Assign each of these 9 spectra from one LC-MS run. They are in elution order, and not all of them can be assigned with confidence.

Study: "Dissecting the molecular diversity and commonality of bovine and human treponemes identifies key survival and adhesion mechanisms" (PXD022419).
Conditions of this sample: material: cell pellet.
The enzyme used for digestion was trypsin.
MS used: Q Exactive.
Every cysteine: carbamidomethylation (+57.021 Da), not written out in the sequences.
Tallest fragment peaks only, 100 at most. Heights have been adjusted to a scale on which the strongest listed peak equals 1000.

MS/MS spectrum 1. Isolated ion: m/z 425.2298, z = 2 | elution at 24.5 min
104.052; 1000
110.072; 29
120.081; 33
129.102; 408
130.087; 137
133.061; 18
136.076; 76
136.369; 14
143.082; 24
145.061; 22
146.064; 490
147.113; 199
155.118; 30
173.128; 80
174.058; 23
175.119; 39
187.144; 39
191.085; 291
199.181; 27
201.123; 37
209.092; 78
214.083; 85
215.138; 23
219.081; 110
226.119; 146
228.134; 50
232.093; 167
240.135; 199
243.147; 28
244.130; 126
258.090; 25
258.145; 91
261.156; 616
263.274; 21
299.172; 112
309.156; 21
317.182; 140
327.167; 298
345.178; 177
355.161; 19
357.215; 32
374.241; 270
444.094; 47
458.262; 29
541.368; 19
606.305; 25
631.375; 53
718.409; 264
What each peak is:
y1	147.113
y2	261.156
y3	374.241
y6	631.375
y7	718.409
b2	219.081
y1-H2O	129.102
y1-NH3	130.087
y2-H2O	243.147
y2-NH3	244.130
y3-NH3	357.215
b3-H2O	258.090
a2	191.085
SG internal	145.061
SI-CO internal	173.128
SI internal	201.123
SGS-H2O internal	214.083
IN internal	228.134
SGS internal	232.093
GSI-H2O internal	240.135
GSI internal	258.145
SGSI internal	345.178
M immonium	104.052
Ranking:
#1 MSGSIINK [90%]
Precursor mass error: +2.9 ppm; Measured neutral mass: 848.445 Da

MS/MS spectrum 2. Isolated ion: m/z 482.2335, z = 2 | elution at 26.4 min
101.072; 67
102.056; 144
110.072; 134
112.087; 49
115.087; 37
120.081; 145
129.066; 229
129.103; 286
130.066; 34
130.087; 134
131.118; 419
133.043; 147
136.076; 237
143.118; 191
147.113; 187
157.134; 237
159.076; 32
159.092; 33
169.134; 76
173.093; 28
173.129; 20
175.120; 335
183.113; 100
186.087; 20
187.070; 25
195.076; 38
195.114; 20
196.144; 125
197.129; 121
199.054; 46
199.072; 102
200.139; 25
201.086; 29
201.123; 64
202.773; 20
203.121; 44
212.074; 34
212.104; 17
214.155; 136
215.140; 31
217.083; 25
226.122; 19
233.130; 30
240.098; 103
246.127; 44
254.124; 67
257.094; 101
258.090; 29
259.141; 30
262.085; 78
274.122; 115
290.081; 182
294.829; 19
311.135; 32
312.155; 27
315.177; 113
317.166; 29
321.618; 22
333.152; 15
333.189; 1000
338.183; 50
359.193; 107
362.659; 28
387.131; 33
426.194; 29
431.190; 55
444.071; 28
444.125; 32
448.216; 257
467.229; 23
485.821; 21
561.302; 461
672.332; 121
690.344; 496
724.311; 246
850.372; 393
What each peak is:
y1	175.120
y3	333.189
y4	448.216
y5	561.302
y6	690.344
y7	850.372
b2	274.122
y2-NH3	259.141
y3-H2O	315.177
y4-NH3	431.190
y6-H2O	672.332
a2	246.127
E immonium	102.056
R-NH3 immonium	112.087
C(cam) immonium	133.043
Ranking:
#1 LCELDGTR [98%]
Precursor mass error: +3.4 ppm; Measured neutral mass: 962.452 Da

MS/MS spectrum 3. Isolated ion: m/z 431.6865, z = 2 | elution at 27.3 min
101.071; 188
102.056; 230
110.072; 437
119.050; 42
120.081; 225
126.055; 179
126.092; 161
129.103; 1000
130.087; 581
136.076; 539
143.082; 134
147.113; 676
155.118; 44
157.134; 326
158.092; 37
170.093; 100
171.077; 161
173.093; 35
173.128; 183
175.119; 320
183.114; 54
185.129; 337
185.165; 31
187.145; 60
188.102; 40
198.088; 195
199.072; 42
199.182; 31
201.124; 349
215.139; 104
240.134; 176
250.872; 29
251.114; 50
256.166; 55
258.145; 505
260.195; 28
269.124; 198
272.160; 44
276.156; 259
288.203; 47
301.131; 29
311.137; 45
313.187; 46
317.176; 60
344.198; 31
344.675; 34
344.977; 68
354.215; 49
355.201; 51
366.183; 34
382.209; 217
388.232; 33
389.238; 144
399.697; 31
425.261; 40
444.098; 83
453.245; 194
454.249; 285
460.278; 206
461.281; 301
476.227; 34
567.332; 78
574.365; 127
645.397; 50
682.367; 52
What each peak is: -
Ranking: unidentified
Measured neutral mass: 861.358 Da

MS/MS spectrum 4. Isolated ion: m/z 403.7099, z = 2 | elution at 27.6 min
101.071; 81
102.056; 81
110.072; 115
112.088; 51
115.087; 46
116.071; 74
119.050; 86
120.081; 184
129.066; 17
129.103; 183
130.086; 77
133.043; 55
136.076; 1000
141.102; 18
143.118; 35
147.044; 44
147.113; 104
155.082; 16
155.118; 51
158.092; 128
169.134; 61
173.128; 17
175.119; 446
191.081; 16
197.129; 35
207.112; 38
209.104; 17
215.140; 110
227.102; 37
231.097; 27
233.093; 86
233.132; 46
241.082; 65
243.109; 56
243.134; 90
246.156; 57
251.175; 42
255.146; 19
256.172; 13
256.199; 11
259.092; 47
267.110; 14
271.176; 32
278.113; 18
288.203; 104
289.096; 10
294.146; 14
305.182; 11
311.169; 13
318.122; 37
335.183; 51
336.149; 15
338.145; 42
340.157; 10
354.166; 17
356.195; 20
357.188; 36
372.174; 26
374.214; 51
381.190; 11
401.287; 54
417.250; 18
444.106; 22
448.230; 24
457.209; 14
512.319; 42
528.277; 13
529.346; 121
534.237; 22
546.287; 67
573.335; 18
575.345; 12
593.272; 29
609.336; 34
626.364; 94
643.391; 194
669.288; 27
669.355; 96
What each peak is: -
Ranking: no peptide assigned
Measured neutral mass: 805.405 Da

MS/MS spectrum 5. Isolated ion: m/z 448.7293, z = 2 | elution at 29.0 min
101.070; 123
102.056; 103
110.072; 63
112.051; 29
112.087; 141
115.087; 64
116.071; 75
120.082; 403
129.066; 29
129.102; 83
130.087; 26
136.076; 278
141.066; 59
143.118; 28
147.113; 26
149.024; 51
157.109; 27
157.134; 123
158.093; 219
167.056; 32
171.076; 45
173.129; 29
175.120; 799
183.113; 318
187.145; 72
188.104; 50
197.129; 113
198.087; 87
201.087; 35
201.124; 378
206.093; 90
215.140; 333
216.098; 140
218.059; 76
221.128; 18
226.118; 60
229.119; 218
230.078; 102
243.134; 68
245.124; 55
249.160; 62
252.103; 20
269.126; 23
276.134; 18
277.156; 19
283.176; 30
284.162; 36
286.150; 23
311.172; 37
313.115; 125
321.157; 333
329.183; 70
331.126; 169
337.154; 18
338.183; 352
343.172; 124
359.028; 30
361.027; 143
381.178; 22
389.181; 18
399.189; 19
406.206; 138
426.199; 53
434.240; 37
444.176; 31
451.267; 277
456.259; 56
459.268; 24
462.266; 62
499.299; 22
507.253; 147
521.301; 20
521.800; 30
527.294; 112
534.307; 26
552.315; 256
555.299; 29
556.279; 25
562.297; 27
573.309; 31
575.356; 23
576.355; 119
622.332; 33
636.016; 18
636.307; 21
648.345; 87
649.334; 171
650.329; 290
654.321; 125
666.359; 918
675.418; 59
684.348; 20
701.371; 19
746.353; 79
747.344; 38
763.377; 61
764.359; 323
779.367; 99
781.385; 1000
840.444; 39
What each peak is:
y1	175.120
y4	406.206
y5	507.253
y6	654.321
b2	243.134
y1-H2O	157.109
y1-NH3	158.093
y2-NH3	245.124
y4-NH3	389.181
y6-H2O	636.307
a1	102.056
a2	215.140
R-NH3 immonium	112.087
F immonium	120.082
Ranking:
#1 ELFTSGSR [70%]
#2 another sequence or form [30%]
Measured neutral mass: 895.444 Da
Probable co-eluting peptide: LDNTIYR (2+, m/z 447.74): b2 229.119, y2 338.183, y3 451.267, y4 552.315, y5 666.359, y6 781.385

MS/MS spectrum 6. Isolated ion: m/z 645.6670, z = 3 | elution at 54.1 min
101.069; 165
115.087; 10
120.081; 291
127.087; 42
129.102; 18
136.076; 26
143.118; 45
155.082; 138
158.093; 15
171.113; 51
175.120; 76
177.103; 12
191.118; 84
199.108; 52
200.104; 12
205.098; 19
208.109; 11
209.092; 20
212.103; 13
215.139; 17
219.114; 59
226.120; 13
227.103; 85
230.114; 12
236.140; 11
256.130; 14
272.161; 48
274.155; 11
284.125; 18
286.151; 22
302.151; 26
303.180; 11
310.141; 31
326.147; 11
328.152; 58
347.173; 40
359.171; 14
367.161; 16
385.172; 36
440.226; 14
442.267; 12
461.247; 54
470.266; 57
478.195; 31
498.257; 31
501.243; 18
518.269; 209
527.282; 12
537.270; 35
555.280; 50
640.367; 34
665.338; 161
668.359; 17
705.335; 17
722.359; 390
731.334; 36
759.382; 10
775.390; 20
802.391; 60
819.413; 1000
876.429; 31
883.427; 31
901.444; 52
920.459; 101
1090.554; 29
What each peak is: -
Ranking: unidentified
Measured neutral mass: 1933.979 Da
A peptide near this m/z would explain some peaks: FAQPETGLGITPGFGGTQR (3+, m/z 645.33): y1 175.120, b2 219.114, y2 303.180, b3 347.173, y4 461.247, y5 518.269, y6 665.338, y7 722.359, b7 731.334, y8 819.413, b9 901.444, y9 920.459

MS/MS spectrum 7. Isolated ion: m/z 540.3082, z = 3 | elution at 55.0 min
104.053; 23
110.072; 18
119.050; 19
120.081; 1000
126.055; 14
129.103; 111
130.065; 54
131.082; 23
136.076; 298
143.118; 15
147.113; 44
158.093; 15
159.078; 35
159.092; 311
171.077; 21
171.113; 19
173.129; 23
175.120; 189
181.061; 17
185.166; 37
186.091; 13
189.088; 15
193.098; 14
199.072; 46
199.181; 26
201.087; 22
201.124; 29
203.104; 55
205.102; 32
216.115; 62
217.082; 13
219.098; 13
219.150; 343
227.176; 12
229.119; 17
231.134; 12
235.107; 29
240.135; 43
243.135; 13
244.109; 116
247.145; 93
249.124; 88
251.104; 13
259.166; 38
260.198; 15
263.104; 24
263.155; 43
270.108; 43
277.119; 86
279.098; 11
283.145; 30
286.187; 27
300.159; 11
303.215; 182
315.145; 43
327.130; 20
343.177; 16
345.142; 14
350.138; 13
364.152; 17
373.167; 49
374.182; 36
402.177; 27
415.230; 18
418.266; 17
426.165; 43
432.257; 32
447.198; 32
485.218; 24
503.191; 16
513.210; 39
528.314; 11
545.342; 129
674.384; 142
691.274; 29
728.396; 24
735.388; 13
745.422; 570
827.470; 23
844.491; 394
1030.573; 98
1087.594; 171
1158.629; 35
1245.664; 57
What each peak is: -
Ranking: unknown
Measured neutral mass: 1617.903 Da
A peptide near this m/z would explain some peaks: VFESAGWVAELEKR (3+, m/z 540.95): y1 175.120, b2 247.145, y2 303.215, y3 432.257, y4 545.342, y5 674.384, y6 745.422, y7 844.491, y8 1030.573, y9 1087.594, y10 1158.629, y11 1245.664

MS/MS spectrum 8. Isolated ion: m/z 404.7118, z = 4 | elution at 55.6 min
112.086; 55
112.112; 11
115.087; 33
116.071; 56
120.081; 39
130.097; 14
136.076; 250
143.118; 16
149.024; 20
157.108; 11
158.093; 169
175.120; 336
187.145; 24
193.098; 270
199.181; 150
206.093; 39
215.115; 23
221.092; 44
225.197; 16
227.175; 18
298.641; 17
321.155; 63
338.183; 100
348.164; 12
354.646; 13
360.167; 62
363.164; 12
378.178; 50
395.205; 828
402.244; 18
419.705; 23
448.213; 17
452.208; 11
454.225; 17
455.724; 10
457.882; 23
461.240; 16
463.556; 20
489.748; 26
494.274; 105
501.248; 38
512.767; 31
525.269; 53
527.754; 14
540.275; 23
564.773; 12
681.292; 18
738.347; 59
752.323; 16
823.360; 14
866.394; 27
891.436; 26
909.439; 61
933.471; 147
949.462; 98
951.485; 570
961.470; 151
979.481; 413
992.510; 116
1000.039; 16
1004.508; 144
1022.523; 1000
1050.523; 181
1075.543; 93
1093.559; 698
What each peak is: -
Ranking: no peptide assigned
Measured neutral mass: 1614.818 Da

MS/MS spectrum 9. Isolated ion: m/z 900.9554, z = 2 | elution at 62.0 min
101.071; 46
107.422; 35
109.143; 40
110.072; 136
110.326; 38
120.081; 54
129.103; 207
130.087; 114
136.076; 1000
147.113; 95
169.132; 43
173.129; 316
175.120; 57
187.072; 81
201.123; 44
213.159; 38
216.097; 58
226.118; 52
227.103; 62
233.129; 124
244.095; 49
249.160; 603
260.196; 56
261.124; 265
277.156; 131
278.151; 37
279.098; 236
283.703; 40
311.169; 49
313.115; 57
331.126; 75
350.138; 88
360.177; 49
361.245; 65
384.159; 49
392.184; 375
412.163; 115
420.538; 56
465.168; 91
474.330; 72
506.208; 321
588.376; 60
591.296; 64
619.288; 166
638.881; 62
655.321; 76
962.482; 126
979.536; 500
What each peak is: -
Ranking: unassigned
Measured neutral mass: 1799.896 Da